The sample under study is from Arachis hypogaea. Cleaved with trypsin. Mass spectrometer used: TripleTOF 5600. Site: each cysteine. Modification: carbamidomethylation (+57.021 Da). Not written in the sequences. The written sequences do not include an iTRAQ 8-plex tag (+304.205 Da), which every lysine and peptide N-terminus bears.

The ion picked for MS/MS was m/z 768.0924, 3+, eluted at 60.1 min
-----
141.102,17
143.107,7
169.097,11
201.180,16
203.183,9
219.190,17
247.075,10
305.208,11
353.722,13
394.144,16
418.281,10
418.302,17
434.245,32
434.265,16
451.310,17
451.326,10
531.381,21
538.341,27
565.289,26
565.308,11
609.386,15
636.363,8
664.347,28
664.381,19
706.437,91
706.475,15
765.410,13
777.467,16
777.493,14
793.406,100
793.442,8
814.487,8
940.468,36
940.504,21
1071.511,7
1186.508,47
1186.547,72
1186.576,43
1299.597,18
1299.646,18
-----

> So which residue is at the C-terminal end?
It is lysine (K).

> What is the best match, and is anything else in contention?
EMVEFMDLLLAPASK, 0.99

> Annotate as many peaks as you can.
AP-CO internal: 141.10
AP internal: 169.10
MD internal: 247.08
y4^2: 353.72
FMD internal: 394.14
y1: 451.33
y2: 538.34
b2: 565.29
y3: 609.39
a3: 636.36
y4: 706.44
a4: 765.41
y5: 777.47
b4: 793.41
b5: 940.47
b6: 1071.51
b7: 1186.55
b8: 1299.65

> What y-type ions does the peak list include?
y1, y2, y3, y4 and y5.